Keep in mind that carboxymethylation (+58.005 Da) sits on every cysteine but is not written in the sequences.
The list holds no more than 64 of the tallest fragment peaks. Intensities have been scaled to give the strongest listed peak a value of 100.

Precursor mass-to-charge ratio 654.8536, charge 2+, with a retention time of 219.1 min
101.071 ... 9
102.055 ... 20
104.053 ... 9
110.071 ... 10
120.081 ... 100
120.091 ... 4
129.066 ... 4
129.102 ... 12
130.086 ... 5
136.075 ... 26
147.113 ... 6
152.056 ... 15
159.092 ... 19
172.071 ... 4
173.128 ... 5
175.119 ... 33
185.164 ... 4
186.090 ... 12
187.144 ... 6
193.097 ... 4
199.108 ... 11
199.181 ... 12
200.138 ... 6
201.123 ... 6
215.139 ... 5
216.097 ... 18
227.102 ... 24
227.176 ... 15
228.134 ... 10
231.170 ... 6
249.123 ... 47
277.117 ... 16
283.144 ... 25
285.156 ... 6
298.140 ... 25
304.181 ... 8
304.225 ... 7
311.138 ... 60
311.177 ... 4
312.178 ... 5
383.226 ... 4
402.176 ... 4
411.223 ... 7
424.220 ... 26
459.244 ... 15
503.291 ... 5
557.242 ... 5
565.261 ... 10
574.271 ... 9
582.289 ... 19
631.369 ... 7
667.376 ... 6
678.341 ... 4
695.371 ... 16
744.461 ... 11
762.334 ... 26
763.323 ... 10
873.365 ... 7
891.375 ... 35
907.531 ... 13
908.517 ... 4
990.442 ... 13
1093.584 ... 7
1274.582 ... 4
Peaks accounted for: y1 +R = 175.119 | y6 = 744.461 | y7 +Y = 907.531 | b2 +TN = 216.097 | b3 +W = 402.176 | Imm-E = 102.055 | Imm-Y = 136.075 | Imm-W = 159.092
Proposed peptides:
1. TNWYLETLLR [80%]
Precursor neutral mass: 1307.693 Da

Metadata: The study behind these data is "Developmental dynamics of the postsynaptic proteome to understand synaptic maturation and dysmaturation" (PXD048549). Species listed for the study: Callithrix jacchus and Mus musculus. The study tracks how the protein composition of the postsynaptic density changes during brain development in mice (2 to 12 weeks) and common marmosets (0 to 24 months) using label-free proteomics of purified postsynaptic density fractions. This dataset holds a single marmoset brain run, so it supports no within-dataset comparison. Sample details: health: normal; time: adult; extract: postsynaptic density fraction. The digestion used trypsin. Run on Q Exactive HF-X, fragmented with HCD.